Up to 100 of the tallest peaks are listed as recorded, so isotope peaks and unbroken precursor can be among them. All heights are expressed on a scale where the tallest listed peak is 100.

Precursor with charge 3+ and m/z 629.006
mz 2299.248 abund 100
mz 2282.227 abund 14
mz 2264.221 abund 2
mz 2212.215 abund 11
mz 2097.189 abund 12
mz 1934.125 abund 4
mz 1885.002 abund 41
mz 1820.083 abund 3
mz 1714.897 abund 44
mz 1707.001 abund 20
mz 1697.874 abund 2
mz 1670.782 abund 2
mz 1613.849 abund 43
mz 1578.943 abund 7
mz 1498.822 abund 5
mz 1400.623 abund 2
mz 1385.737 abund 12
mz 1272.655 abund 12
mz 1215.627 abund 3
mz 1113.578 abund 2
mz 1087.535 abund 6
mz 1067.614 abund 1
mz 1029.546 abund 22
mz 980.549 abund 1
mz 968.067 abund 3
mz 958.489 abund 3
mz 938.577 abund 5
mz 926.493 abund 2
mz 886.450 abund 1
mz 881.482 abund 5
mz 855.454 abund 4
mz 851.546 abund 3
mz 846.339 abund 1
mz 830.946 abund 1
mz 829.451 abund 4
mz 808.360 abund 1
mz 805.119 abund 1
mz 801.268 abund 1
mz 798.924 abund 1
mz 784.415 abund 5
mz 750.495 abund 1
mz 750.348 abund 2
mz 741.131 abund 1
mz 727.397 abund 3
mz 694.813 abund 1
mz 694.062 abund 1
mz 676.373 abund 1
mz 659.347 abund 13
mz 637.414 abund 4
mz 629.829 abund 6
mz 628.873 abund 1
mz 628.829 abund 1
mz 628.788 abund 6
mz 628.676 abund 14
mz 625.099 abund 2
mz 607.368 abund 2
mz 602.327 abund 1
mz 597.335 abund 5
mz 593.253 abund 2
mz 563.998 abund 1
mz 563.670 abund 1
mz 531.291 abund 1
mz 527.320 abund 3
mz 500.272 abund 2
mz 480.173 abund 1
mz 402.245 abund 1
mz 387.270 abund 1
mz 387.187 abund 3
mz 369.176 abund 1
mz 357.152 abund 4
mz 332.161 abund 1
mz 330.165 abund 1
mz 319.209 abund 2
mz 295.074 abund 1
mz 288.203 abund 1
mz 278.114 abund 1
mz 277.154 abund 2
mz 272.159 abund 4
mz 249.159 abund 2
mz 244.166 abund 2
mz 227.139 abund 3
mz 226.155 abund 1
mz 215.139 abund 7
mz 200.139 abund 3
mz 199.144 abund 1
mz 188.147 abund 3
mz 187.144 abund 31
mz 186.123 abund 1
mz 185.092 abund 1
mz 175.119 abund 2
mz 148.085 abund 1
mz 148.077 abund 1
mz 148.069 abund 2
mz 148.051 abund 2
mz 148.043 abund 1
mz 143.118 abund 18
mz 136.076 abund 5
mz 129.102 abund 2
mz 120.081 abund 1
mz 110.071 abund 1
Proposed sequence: (cam)-ITDIIGKEEGLGAENLR (moderate, 70%); ITD(cam)IIGKEEGLGAENLR (very weak, 15%)
These differ only in where the modification sits.
Measured neutral mass: 1883.996 Da
Peaks accounted for (best match):
- y(1), 175.12
- y(2), 288.20
- y(3), 402.25
- y(4), 531.29
- y(5), 602.33
- y(6), 659.35
- y(8), 829.45
- y(9), 958.49
- y(10), 1087.54
- y(11), 1215.63
- y(12), 1272.66
- y(13), 1385.74
- y(14), 1498.82
- y(15), 1613.85
- y(16), 1714.90
- b(2), 272.16
- b(3), 387.19
- b(4), 500.27
- b(10), 1113.58
- y(16)-17, 1697.87
- b(3)-18, 369.18
- a(1), 143.12
- a(2), 244.17
- p, 1885.00
- int TDI, 330.17

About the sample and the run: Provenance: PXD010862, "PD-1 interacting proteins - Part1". The biological source of the sample is Mus musculus. The study identifies proteins interacting with the coinhibitory receptor PD-1 in primary mouse CD4+ effector T cells by affinity purification of endogenously Twin-Strep-tagged PD-1 followed by mass spectrometry. Cells from PD-1-OST knock-in mice and from wild-type control mice were left unstimulated or treated with pervanadate for 2, 5 or 15 min, in three independent biological replicates. Conditions of this sample: material: CD4+ effector T cells; extract: Strep-Tactin affinity purification of PD-1 complexes. Digestion was done with trypsin. Measurements were performed with Orbitrap Fusion Lumos as the instrument. Fragment peaks have been charge-reduced to 1+ wherever their charge could be determined.